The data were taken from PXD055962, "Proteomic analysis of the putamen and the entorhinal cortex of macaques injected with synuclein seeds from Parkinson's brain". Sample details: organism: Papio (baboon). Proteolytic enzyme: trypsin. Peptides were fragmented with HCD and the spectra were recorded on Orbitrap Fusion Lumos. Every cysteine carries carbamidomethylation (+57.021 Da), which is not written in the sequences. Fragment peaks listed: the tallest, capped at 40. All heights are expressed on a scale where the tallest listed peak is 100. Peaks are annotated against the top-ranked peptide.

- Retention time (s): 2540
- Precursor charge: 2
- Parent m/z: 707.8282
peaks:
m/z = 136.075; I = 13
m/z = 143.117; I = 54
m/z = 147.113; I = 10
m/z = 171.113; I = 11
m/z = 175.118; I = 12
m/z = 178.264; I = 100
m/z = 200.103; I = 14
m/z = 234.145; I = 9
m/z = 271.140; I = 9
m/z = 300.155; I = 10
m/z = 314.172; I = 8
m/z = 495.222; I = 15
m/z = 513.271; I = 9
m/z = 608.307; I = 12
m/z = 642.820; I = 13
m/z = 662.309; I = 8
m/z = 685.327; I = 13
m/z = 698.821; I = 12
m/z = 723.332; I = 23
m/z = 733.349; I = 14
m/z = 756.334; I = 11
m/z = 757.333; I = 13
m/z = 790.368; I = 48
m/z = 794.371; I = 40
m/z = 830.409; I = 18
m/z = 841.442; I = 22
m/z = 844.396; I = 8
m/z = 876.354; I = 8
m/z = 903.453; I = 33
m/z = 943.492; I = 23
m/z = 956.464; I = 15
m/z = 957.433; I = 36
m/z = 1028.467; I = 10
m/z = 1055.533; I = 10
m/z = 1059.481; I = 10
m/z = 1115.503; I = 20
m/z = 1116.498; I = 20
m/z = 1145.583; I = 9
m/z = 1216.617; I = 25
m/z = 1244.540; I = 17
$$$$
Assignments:
ion	m/z
y1	147.113
y2	234.145
y4	495.222
y5	608.307
y6	723.332
y7	794.371
y8	957.433
y10	1115.503
y11	1244.540
b2	171.113
b3	300.155
a2	143.117
prec-H2O²⁺	698.821
Y immonium	136.075
y10 13C	1116.498
Likeliest peptide: GIEGTYADLCTSK
How sure: 99%
Molecular formula: C59H95N15O23S | Error: -1.9 ppm | Share of listed intensity explained: 39% | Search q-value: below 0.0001 | Source protein: Long-chain-fatty-acid--CoA ligase (ACSL6, A0A8I5NS62)